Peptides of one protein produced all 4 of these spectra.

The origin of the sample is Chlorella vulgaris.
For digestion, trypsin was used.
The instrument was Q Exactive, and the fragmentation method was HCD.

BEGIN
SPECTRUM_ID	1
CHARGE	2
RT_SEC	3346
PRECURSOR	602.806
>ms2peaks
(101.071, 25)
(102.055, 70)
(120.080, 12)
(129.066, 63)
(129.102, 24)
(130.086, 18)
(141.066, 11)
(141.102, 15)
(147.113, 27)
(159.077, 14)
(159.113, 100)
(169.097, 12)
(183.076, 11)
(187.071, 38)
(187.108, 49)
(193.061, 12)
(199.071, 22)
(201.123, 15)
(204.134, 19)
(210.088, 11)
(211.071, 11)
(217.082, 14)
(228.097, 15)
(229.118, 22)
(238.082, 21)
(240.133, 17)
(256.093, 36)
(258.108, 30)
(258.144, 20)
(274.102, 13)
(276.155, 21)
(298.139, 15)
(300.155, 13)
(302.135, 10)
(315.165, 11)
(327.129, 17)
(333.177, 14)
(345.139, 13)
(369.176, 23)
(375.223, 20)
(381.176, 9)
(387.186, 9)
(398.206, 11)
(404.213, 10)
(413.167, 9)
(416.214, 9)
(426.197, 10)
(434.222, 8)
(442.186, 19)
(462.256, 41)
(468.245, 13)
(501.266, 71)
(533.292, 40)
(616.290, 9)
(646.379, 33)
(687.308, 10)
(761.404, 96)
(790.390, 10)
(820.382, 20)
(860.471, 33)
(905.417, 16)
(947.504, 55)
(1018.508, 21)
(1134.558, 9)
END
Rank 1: AGESVDLASVEK
Match probability: 99%
Alternative assignments: -
Assignments: 761.404 y7, 102.055 imm(E), 129.066 b2, 947.504 y9, 462.256 y4, 533.292 y5, 256.093 int. GES-18, 646.379 y6, 860.471 y8, 258.108 b3, 147.113 y1, 101.071 a2, 129.102 y1-18, 276.155 y2, 375.223 y3, 258.144 y2-18, 130.086 y1-17, 327.129 b4-18, 300.155 int. DLA, 345.139 b4, 274.102 int. GES, 426.197 b5-18, 302.135 int. SVD, 387.186 int. DLAS

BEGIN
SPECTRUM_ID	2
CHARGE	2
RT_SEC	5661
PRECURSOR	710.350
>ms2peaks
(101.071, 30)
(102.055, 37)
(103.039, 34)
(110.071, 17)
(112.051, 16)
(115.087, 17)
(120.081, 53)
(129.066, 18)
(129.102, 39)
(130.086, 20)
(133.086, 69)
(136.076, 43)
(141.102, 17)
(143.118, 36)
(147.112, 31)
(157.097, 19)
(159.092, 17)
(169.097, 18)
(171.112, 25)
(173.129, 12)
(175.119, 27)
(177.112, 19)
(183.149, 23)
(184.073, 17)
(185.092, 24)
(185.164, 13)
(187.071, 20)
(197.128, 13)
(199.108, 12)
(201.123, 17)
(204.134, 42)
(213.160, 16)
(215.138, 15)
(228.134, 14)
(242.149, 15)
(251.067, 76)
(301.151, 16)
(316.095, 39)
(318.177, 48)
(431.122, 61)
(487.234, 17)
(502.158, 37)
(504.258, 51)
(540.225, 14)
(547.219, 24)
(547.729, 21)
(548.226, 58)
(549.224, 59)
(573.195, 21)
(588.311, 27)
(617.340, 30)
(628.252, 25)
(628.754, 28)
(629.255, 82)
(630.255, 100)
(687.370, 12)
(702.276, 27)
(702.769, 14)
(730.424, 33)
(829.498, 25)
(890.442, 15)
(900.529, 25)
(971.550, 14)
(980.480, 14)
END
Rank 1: EGM(ox)DAAVLLWNGK
Match probability: 99%
Alternative assignments: -
Assignments: 431.122 b4-18, 504.258 y4, 318.177 y3, 204.134 y2, 129.102 y1-18, 316.095 b3-18, 102.055 a1, 502.158 b5-18, 730.424 y6, 147.112 y1, 617.340 y5, 900.529 y8, 829.498 y7, 573.195 b6-18, 187.071 b2, 130.086 y1-17, 159.092 imm(W), 487.234 y4-17, 301.151 y3-17, 242.149 int. AAV

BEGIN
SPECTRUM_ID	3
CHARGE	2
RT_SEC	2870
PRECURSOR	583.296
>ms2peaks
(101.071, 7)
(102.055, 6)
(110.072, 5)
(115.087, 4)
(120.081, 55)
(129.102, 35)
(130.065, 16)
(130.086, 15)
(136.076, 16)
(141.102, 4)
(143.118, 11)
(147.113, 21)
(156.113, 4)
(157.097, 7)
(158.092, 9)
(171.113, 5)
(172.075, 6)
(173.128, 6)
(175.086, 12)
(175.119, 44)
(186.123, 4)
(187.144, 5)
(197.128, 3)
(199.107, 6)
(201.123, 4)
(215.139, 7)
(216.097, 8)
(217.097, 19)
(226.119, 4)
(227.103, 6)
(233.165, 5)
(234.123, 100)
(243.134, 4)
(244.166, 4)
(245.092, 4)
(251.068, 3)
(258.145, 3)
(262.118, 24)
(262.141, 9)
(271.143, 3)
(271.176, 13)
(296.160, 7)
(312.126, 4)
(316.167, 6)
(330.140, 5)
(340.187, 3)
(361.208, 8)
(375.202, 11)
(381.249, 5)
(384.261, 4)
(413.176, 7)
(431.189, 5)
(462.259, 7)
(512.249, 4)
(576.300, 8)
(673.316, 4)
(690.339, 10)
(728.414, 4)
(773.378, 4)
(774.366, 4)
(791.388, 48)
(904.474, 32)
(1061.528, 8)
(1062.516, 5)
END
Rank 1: NFITNNTVDK
Match probability: 99%
Alternative assignments: -
Assignments: 234.123 a2, 120.081 imm(F), 791.388 y7, 129.102 y1-18, 904.474 y8, 262.118 b2, 147.113 y1, 130.086 y1-17, 375.202 b3, 690.339 y6, 262.141 y2, 216.097 int. TN, 576.300 y5, 361.208 y3, 462.259 y4, 215.139 int. IT, 173.128 int. TV-28, 330.140 int. TNN, 431.189 int. TNNT, 187.144 int. IT-28, 673.316 y6-17, 201.123 int. TV, 774.366 y7-17, 245.092 b2-17, 773.378 y7-18, 197.128 int. IT-18

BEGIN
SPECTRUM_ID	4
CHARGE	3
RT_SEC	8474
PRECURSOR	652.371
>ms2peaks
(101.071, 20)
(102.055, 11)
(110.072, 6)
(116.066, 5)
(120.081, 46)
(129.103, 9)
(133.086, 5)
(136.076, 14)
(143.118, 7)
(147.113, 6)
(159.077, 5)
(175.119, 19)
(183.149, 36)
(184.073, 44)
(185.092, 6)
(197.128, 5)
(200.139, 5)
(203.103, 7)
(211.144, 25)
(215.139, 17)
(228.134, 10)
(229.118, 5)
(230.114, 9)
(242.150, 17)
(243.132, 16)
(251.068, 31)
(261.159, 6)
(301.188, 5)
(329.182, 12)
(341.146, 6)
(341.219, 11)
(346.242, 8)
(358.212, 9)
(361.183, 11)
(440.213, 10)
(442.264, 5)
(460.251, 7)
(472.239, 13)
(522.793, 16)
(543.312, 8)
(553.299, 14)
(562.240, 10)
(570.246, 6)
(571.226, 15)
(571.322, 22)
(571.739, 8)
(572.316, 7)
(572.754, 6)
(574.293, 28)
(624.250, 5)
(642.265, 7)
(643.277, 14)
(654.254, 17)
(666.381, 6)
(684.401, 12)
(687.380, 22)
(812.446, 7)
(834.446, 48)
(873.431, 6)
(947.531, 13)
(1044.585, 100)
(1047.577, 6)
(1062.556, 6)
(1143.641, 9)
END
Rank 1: LETGAVIQVPLFINVGER
Match probability: 99%
Alternative assignments: -
Assignments: 1044.585 y9, 834.446 y7, 120.081 imm(F), 183.149 int. PL-28, 574.293 y5, 211.144 int. PL, 687.380 y6, 101.071 imm(Q), 175.119 y1, 215.139 a2, 242.150 int. IQ, 243.132 b2, 522.793 y9^2+, 553.299 b6-18, 472.239 b5, 947.531 y8, 684.401 b7, 329.182 int. TGAV, 102.055 imm(E), 361.183 y3, 341.219 int. VIQ, 228.134 int. QV, 1143.641 y10, 230.114 int. TGA, 358.212 int. PLF, 812.446 b8, 460.251 y4, 666.381 b7-18, 261.159 int. LF, 197.128 int. VP, 159.077 int. TG, 200.139 int. QV-28

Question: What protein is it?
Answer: Elongation factor P (D9Q98_003774, A0A9D4TRX2).

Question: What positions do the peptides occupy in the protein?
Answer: NFITNNTVDK (78-87), AGESVDLASVEK (91-102), EGMDAAVLLWNGK (140-152), LETGAVIQVPLFINVGER (187-204).

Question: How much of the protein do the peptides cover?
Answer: That is 53 of 220 residues, so 24%.